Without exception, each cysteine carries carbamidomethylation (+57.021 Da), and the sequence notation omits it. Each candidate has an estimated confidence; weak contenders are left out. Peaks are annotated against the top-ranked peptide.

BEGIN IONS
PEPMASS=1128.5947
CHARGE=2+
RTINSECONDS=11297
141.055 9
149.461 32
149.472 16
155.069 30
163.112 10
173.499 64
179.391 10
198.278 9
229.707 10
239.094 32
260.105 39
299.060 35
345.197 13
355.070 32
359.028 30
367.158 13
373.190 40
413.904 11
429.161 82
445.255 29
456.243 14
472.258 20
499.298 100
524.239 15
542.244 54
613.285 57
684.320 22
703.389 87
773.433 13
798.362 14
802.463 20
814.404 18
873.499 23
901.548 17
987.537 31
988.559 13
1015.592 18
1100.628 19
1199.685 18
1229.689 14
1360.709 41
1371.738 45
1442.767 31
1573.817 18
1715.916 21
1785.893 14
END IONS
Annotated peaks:
260.105: b3
345.197: a4
373.190: b4
456.243: int LVQD
472.258: b5
499.298: y4
703.389: y6
802.463: y7
814.404: b8
873.499: y8
987.537: y9
1100.628: y10
1199.685: y11
1371.738: y13
1442.767: y14
Proposed peptides:
  GAMLVQDVAGDVLNAVGFPLNR (prob. 0.99)
Chemical formula: C99H162N28O30S; Share of listed intensity explained: 40%; Bond coverage: 12 of 21; Precursor neutral mass: 2255.175 Da; Order taken from the database: G1-M3, Q6-V8, G10-D11, G17-F18, P19-R22

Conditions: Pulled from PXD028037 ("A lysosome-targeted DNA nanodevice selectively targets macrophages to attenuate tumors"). Biological source: Mus musculus. The study asks why tumor-associated macrophages cross-present antigens poorly, linking this to hyperactive lysosomal cysteine protease activity, and tests a lysosome-targeted DNA nanodevice (E64-DNA) that inhibits these proteases in mouse tumor models. Proteomics compared whole-cell lysates of M1 and M2 bone marrow-derived macrophages and sorted M1-like and M2-like tumor-associated macrophages. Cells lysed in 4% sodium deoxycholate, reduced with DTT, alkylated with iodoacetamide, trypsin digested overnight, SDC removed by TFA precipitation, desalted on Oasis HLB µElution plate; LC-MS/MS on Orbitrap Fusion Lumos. Protein cleavage by trypsin. Mass spectrometer: Orbitrap Fusion Lumos. Fragmentation method: HCD.